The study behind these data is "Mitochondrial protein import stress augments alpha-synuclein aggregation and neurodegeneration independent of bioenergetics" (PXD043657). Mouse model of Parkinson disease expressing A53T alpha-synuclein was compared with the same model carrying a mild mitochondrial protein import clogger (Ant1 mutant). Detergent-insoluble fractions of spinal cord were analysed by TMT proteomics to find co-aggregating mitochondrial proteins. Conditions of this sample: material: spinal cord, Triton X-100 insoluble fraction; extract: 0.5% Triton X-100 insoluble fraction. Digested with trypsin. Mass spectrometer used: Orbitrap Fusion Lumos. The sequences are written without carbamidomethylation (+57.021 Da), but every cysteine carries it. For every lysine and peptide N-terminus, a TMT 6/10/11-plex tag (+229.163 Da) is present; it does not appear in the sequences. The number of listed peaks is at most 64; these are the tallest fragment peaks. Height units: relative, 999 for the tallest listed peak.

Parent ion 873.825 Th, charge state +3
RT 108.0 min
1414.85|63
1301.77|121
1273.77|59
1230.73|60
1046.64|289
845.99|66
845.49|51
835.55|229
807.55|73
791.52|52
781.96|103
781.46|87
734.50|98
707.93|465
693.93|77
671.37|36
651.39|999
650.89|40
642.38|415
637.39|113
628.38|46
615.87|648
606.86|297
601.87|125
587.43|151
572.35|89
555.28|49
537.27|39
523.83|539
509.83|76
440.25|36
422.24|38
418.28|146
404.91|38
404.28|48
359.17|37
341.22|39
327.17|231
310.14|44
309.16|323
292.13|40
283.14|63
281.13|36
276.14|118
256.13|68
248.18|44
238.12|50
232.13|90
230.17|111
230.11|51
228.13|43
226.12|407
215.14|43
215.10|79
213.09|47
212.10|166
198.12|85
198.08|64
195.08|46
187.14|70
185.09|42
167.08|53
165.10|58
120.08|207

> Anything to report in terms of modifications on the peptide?
No, none.

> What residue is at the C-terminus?
Valine (V)

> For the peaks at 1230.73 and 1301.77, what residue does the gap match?
gap=71.04; residue=alanine (A); residue mass=71.04

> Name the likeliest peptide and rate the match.
1. KFTPNPSAIFQTSAPQTLNV	99%

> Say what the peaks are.
| m/z | ion |
|---|---|
| 120.08 | immonium F |
| 167.08 | int. PS-H2O |
| 185.09 | int. PS |
| 187.14 | int. TL-CO |
| 198.12 | int. PQ-CO |
| 212.10 | int. PN |
| 215.10 | y2-NH3 |
| 215.14 | int. TL |
| 226.12 | int. PQ |
| 228.13 | int. LN |
| 230.11 | int. QT |
| 230.17 | whole tag |
| 232.13 | y2 |
| 238.12 | int. PSA-H2O |
| 256.13 | int. PSA |
| 276.14 | int. FQ |
| 309.16 | int. PNP |
| 327.17 | int. PQT |
| 418.28 | b3^2+ |
| 440.25 | int. PQTL |
| 523.83 | b5^2+ |
| 572.35 | b6^2+ |
| 587.43 | b1 |
| 606.86 | b7-H2O^2+ |
| 615.87 | b7^2+ |
| 642.38 | b8-H2O^2+ |
| 651.39 | b8^2+ |
| 671.37 | y6 |
| 707.93 | b9^2+ |
| 734.50 | b2 |
| 781.46 | b10^2+ |
| 781.96 | b10^2+ 13C |
| 807.55 | a3 |
| 835.55 | b3 |
| 845.49 | b11^2+ |
| 845.99 | b11^2+ 13C |
| 1046.64 | b5 |
| 1230.73 | b7 |
| 1273.77 | a8 |
| 1301.77 | b8 |
| 1414.85 | b9 |

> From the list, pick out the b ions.
b1, b2, b3, b5, b6, b7, b8, b9, b10 and b11.

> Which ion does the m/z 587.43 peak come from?
The peak at m/z 587.43 is the ion b1, which here means the first residue (K), charge 1+.

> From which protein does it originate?
MAP6 domain-containing protein 1 (Map6d1, Q14BB9), residues 172 to 191.